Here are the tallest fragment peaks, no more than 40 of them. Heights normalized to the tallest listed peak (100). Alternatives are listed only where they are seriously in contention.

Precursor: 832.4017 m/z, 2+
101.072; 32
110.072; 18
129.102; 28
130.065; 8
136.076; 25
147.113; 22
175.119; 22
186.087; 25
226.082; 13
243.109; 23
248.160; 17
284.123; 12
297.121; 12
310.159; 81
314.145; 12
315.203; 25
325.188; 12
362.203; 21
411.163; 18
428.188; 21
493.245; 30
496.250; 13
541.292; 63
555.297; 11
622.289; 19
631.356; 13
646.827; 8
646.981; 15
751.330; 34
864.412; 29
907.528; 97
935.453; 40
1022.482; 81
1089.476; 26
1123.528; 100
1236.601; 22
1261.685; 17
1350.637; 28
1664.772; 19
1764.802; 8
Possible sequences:
#1 ANQNLTSAIEEMNTK | 99%
Chemical formula: C67H114N20O27S
Calculated mass: 1662.7883 Da
Precursor mass error: +0.3 ppm
Explained intensity: 50%
Backbone bonds with an ion: 13 of 14
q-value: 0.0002
Source protein: Phosducin domain-containing protein (30M24.155, Q586S7)
Protein positions: 19-33
Protein's organism: Trypanosoma brucei
Neutral mass: 1662.789 Da
Residues whose order the peaks leave open: A1-N2
Interpreted peaks:
m/z 1123.53: y10+
m/z 1022.48: y9+
m/z 935.45: y8+
m/z 751.33: y6+
m/z 101.07: immonium Q
m/z 493.25: y4+
m/z 864.41: y7+
m/z 129.10: y1-H2O+
m/z 186.09: b2+
m/z 243.11: int NQ
m/z 147.11: y1+
m/z 362.20: y3+
m/z 428.19: b4+
m/z 622.29: y5+
m/z 411.16: b4-NH3+
m/z 248.16: y2+
m/z 314.15: b3+
m/z 297.12: b3-NH3+

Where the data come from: Taxon: Trypanosoma brucei. Conditions of this sample: material: cells; time: bloodstream form. The proteins were cleaved with trypsin. Acquired on Q Exactive. The software merged each recognised isotope cluster into one peak at charge 1.